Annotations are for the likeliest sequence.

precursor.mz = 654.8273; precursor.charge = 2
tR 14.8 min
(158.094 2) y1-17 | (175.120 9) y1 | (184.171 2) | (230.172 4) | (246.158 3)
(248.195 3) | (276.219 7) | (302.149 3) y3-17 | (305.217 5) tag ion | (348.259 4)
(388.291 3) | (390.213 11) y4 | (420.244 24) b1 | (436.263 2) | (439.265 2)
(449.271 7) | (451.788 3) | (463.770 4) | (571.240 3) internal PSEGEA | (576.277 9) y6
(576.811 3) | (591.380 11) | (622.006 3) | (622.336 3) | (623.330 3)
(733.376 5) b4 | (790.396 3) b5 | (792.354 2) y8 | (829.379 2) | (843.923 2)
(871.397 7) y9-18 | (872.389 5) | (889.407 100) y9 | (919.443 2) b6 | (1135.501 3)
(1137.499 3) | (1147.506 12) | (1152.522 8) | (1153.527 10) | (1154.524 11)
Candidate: (tmtpro)-DPSEGEASGR
Reliability: confident, 99%
Modified residues: a TMTpro tag on the N-terminus | Elemental formula: C46[13C]7H86N14[15N]2O22 | Explained intensity: 60% | Cleavages seen: 6 of 9 | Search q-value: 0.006 | Organism: Mus musculus

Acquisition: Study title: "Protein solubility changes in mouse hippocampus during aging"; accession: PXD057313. Sample species: Mus musculus. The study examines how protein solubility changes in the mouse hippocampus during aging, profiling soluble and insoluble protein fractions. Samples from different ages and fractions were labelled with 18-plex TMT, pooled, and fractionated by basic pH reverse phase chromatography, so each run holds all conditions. Sample details: run type: fraction series; material: hippocampus; fraction: 8. For digestion, trypsin was used. Spectra were recorded on Orbitrap Exploris 480 using HCD fragmentation.